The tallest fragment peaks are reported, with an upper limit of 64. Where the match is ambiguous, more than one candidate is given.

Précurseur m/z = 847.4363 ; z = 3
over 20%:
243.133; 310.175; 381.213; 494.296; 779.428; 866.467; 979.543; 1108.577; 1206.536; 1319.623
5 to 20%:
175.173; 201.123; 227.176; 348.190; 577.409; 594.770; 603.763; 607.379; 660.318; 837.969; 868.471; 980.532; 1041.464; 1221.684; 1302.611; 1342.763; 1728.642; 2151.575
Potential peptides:
1. EWNKGELDSFLIEISGDILAYK (confidence 90%)
Calculated monoisotopic mass: 2539.2846 Da | Intensity explained: 84% | Backbone bonds with an ion: 10 of 21
Ion assignments:
| m/z | ion |
|---|---|
| 201.123 | internal IS |
| 227.176 | internal LI |
| 243.133 | internal EL |
| 310.175 | y2 |
| 348.190 | internal SFL |
| 381.213 | y3 |
| 494.296 | y4 |
| 594.770 | b10-H2O(2+) |
| 607.379 | y5 |
| 660.318 | b11(2+) |
| 779.428 | y7 |
| 866.467 | y8 |
| 979.543 | y9 |
| 1041.464 | b9-H2O |
| 1108.577 | y10 |
| 1206.536 | b10 |
| 1221.684 | y11 |
| 1302.611 | b11-NH3 |
| 1319.623 | b11 |

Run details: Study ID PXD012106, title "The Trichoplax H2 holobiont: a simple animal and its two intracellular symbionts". The sample was taken from Trichoplax sp. H2. Recorded for this sample: material: whole animals. The peptides come from proteins digested with trypsin. Peptides were fragmented with HCD and the spectra were recorded on Q Exactive.